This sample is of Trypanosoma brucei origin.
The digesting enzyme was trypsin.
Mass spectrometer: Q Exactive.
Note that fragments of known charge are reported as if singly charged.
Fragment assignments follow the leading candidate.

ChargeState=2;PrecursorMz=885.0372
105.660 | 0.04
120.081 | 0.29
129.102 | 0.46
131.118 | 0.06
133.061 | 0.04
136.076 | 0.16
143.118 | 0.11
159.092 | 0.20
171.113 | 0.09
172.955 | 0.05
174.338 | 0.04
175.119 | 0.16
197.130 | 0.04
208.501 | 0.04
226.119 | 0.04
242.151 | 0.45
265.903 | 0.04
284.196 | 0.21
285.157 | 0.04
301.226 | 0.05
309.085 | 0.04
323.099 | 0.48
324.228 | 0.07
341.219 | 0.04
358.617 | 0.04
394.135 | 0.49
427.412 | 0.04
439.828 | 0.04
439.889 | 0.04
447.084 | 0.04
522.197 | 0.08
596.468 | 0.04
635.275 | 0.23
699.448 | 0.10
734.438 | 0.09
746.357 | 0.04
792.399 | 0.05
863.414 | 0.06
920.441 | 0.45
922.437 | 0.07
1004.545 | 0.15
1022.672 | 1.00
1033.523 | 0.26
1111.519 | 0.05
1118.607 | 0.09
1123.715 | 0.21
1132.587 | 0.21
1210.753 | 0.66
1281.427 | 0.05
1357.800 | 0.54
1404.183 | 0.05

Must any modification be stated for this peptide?
Negative.

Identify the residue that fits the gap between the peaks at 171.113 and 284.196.
Gap 113.083: leucine or isoleucine (L/I), residue mass 113.084.

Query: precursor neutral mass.
1768.060 Da, calculated as (m/z − 1.00728) × 2.

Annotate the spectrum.
120.081 = F immonium, 143.118 = a2, 171.113 = b2, 175.119 = y1, 242.151 = int LQ, 284.196 = b3, 324.228 = int PLI, 699.448 = y6, 734.438 = y13-H2O++, 1022.672 = y9, 1123.715 = y10, 1210.753 = y11, 1357.800 = y12

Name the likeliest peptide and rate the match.
GILQFSTPLILLQAVR
Confidence: very high, 99%
Next best: none found

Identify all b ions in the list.
b2 and b3.

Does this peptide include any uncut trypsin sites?
There are none.

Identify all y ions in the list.
y1, y6, y9, y10, y11 and y12.

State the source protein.
Uncharacterized protein (Tb08.29H22.750, Q57VZ8), residues 612 to 627.